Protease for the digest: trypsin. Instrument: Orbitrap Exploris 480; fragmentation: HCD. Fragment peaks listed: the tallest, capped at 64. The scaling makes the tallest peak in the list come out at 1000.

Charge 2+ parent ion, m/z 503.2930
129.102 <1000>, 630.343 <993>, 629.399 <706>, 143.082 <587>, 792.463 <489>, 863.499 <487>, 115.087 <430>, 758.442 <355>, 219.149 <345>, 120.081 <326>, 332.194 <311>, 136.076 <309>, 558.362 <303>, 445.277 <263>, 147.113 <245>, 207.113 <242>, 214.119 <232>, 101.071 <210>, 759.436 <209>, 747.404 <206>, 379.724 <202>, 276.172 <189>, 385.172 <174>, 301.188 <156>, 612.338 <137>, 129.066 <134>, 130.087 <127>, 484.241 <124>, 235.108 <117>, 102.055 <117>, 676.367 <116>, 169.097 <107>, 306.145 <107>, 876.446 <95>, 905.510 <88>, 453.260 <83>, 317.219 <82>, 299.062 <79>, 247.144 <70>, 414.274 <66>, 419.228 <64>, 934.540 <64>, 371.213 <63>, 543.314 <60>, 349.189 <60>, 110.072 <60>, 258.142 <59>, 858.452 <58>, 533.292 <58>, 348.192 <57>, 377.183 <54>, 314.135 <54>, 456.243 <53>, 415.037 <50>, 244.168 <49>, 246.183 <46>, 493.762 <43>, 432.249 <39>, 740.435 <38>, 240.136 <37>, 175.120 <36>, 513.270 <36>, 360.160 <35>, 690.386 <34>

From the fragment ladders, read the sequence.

Precursor m/z 503.2930, charge 2+, neutral mass 1004.571 Da.

Take water plus a proton (19.018) as the start and read the y series from the C-terminus:
y1 147.113: +128.095 = K
y3 332.194: +185.081 = a gap that could be A + N, or G + Q
y4 445.277: +113.083 = L/I
y5 558.362: +113.085 = L/I
y6 629.399: +71.037 = A
y7 792.463: +163.064 = Y
y8 863.499: +71.036 = A
y9 934.540: +71.041 = A
From the last y ion to the whole peptide (MH+): 71.04 = A

b series, read from the N-terminus, beginning at a proton (1.007):
b2 143.082: +142.075 = possibly A + A
b3 214.119: +71.037 = A
b4 377.183: +163.064 = Y

Reading, N- to C-terminus: AAAYALL<gap 185.081>K (unresolved stretches are given as masses). L is written for L/I.

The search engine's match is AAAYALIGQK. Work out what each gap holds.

185.081 Da is GQ, whose residues add up to 185.080.
The whole peptide comes to 1004.565 Da, against 1004.571 measured.

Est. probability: 99%
Ion assignments: y1 at 147.113 | y3 at 332.194 | y4 at 445.277 | y5 at 558.362 | y6 at 629.399 | y7 at 792.463 | y8 at 863.499 | y8 2+ at 432.249 | y9 at 934.540 | b2 at 143.082 | b3 at 214.119 | b4 at 377.183 | y1-H2O at 129.102 | y1-NH3 at 130.087 | y2-NH3 at 258.142 | a2 at 115.087 | a4 at 349.189 | int. AAY at 306.145 | int. YAL at 348.192 | int. AYAL at 419.228 | imm(Q) at 101.071 | imm(Y) at 136.076